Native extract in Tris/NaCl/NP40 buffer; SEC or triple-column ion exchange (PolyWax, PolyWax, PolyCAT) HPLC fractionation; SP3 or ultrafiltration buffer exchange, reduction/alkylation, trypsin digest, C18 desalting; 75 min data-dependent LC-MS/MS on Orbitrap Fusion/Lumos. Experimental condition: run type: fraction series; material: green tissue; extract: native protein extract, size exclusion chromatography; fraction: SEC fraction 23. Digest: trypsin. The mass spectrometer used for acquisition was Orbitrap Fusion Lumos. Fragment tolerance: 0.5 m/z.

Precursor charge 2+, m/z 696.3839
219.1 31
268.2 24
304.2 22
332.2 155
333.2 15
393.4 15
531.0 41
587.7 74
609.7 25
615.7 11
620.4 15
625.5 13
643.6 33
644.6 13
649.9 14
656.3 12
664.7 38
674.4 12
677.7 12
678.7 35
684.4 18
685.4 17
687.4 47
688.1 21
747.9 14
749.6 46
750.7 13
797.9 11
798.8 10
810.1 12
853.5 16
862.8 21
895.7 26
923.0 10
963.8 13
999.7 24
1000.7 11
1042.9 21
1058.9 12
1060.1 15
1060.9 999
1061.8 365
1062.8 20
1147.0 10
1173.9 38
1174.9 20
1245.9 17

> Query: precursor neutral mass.
1390.753 Da, the result of (m/z minus 1.00728) times 2.

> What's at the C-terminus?
That is lysine (K).

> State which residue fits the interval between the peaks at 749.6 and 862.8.
The two peaks differ by 113.2; this matches leucine or isoleucine (L/I), residue mass 113.1.

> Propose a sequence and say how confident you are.
M[+15.9949]ALPTIEQVFVK (99%)

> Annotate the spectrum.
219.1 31 unassigned
268.2 24 unassigned
304.2 22 unassigned
332.2 155 b3
333.2 15 unassigned
393.4 15 unassigned
531.0 41 y9(2+)
587.7 74 y10(2+)
609.7 25 unassigned
615.7 11 unassigned
620.4 15 unassigned
625.5 13 unassigned
643.6 33 b6
644.6 13 b6 M+1
649.9 14 unassigned
656.3 12 unassigned
664.7 38 unassigned
674.4 12 unassigned
677.7 12 unassigned
678.7 35 unassigned
684.4 18 unassigned
685.4 17 unassigned
687.4 47 unassigned
688.1 21 unassigned
747.9 14 unassigned
749.6 46 y6
750.7 13 y6 M+1
797.9 11 unassigned
798.8 10 unassigned
810.1 12 unassigned
853.5 16 unassigned
862.8 21 y7
895.7 26 unassigned
923.0 10 unassigned
963.8 13 unassigned
999.7 24 b9
1000.7 11 b9 M+1
1042.9 21 y9-18
1058.9 12 unassigned
1060.1 15 unassigned
1060.9 999 y9
1061.8 365 y9 M+1
1062.8 20 unassigned
1147.0 10 unassigned
1173.9 38 y10
1174.9 20 y10 M+1
1245.9 17 unassigned

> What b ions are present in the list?
b3, b6 and b9.

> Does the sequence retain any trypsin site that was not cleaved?
None.

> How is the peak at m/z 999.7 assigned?
m/z 999.7 is identified as b9, representing the first 9 residues (MALPTIEQV), charge 1+.